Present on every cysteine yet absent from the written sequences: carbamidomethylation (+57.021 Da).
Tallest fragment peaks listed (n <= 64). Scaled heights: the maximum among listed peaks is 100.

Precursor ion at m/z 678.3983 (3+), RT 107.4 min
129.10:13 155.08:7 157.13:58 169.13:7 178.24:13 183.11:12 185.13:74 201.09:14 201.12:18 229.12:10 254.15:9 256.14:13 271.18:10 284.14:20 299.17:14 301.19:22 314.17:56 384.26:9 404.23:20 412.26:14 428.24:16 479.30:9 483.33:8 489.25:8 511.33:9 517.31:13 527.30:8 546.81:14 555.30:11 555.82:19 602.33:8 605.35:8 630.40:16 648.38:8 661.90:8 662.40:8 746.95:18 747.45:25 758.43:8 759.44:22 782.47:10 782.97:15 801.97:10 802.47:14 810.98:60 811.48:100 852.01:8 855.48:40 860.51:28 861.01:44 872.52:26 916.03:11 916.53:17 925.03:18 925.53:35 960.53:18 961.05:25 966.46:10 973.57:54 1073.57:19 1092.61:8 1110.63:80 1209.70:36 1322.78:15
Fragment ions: y4 (404.23); y5 +I (517.31); y6 +L (630.40); y7 +E (759.44); y8 +L (872.52); y9 +T (973.57); y10 +H (1110.63); y10++ (555.82); y11 +V (1209.70); y11++ (605.35); y12 +L (1322.78); y12++ (661.90); y14++ +GL (746.95); y15++ +A (782.47); y16++ +G (810.98); y17++ +V (860.51); y18++ +E (925.03); b2 +LA (185.13); b3 +E (314.17); y10-H2O (1092.61); y10-H2O++ (546.81); y16-H2O++ (801.97); y17-NH3++ (852.01); y18-H2O++ (916.03); y18-NH3++ (916.53); a2 (157.13); int(AE) (201.09); int(EV-CO) (201.12); int(EV) (229.12); int(GAGL) (299.17); y12++ isotope (662.40); y14++ isotope (747.45); y15++ isotope (782.97); y16-H2O++ isotope (802.47); y16++ isotope (811.48); y17++ isotope (861.01); y18++ isotope (925.53)
Best candidate: LAEVGAGLLVHTLELIAASR
How sure: 99%
Next best: none close
Mods: none; Precursor error: +2.5 ppm; Cleavages seen: 14 of 19; Taxon: Moorella thermoacetica; Precursor neutral mass: 2032.173 Da; Order not fixed by the main ion series: L1-A2, G7-L8, A17-R20

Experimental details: The material is from Moorella thermoacetica ATCC 39073. The sample: strain: ATCC 39073. Enzyme: trypsin. MS instrument: Orbitrap Fusion Lumos | fragmentation: HCD.